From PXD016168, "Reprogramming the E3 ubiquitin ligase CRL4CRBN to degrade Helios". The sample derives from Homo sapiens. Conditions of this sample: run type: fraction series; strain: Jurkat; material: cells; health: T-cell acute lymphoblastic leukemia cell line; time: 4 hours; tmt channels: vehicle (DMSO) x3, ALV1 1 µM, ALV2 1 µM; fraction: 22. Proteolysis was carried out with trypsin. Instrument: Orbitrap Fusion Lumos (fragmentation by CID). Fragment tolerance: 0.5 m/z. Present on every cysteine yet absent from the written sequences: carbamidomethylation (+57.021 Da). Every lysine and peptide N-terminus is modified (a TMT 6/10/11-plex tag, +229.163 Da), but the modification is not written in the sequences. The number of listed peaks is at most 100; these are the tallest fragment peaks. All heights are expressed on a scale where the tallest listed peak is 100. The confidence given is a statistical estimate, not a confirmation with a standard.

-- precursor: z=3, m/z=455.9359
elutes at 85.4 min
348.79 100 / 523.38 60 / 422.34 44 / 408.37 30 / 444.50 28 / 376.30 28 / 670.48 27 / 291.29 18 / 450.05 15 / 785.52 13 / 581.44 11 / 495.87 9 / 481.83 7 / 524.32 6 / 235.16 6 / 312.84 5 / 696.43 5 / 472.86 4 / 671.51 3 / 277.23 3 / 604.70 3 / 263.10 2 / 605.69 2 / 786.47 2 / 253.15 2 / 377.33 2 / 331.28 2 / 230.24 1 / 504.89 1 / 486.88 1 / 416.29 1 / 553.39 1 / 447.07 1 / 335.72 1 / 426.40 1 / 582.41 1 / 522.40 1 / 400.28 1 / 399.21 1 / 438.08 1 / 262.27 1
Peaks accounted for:
- 376.30: y(1) +K
- 523.38: y(2) +F
- 670.48: y(3) +F
- 785.52: y(4) +D
- 444.50: b(2) +TI
- 581.44: b(3) +H
- 291.29: b(3)^2
- 696.43: b(4) +D
- 348.79: b(4)^2
- 422.34: b(5)^2 +F
- 495.87: b(6)^2 +F
- 450.05: p-H2O^3
- 377.33: y(1) M+1
- 524.32: y(2) M+1
- 582.41: b(3) M+1
- 671.51: y(3) M+1
- 786.47: y(4) M+1
Shortlist:
* TIHDFFK (prob. 0.99)
PTMs: only the fixed ones | Monoisotopic mass: 1364.7858 Da | Mass error: +0.0 ppm | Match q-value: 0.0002 | Precursor neutral mass: 1364.786 Da | Residues whose order the peaks leave open: T1-I2